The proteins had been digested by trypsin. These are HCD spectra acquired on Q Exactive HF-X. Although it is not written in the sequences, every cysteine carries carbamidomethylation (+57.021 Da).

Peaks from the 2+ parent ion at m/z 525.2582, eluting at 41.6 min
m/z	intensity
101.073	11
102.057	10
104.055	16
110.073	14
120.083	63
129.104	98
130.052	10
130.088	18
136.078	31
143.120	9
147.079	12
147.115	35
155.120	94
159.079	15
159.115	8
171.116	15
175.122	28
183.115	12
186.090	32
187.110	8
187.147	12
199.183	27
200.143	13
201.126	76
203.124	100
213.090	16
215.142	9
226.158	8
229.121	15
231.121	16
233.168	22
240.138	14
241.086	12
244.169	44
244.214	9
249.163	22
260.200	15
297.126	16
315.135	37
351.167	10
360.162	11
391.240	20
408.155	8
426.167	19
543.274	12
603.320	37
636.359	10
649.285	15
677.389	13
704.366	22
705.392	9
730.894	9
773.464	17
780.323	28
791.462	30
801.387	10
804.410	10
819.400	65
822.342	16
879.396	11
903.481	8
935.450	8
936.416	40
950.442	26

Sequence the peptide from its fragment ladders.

For precursor m/z 525.2582 and charge 2+: neutral mass 1048.502 Da.

The y-ion series, read from the C-terminus, with a start of 19.018 (water plus a proton):
y1 147.115: +128.097 = K
y2 244.169: +97.054 = P
y3 391.240: +147.071 = F
y5 603.320: +212.080 = a gap that may be D + P (this step gives no order)
y6 704.366: +101.046 = T
y7 819.400: +115.034 = D
y8 950.442: +131.042 = M
End of the y ladder to MH+: 99.07 = V

That gives VMDT[212.080 Da]FPK; these steps do not settle the rest.

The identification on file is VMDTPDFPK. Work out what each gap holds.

Gap 212.080 -> PD (212.080)
Calculated mass 1048.490 Da; observed 1048.502 Da.

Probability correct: 0.99
Ion assignments:
  104.055 imm(M)
  120.083 imm(F)
  129.104 y1-18
  130.088 y1-17
  147.115 y1
  203.124 a2
  226.158 y2-18
  231.121 b2
  244.169 y2
  360.162 int PDF
  391.240 y3
  603.320 y5
  704.366 y6
  801.387 y7-18
  819.400 y7
  950.442 y8